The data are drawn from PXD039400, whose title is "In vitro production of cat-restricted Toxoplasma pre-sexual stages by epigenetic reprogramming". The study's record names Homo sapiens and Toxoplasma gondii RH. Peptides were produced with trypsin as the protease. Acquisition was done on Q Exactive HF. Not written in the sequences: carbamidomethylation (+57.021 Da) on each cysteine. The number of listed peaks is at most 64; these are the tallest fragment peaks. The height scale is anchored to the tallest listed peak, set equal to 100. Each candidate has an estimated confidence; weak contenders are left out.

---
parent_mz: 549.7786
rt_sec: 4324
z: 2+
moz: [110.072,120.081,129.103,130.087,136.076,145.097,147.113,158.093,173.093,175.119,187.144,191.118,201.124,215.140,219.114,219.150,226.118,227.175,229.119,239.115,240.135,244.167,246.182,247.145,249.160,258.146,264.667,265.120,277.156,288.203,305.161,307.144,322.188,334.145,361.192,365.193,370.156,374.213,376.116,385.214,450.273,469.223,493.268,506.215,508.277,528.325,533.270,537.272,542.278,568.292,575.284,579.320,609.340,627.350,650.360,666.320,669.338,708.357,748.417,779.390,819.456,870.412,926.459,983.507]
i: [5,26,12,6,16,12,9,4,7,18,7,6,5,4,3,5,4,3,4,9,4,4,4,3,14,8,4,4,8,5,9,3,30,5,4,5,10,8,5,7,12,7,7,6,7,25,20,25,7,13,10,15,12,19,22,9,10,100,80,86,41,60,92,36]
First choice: TAFAEEGFVK [very high, 99%]
Calculated monoisotopic mass: 1097.5393 Da; Error: +3.0 ppm; Matched intensity: 37%; Cleavages seen: 7 of 9; Protein: Uncharacterized protein (BN1205_033860, B9QG77); Taxon: Toxoplasma gondii
Fragment assignments:
- y6, 708.357
- y8, 926.459
- y7, 779.390
- immonium F, 120.081
- y5, 579.320
- y1-H2O, 129.103
- a2, 145.097
- y4, 450.273
- y1, 147.113
- b2, 173.093
- y1-NH3, 130.087
- y2, 246.182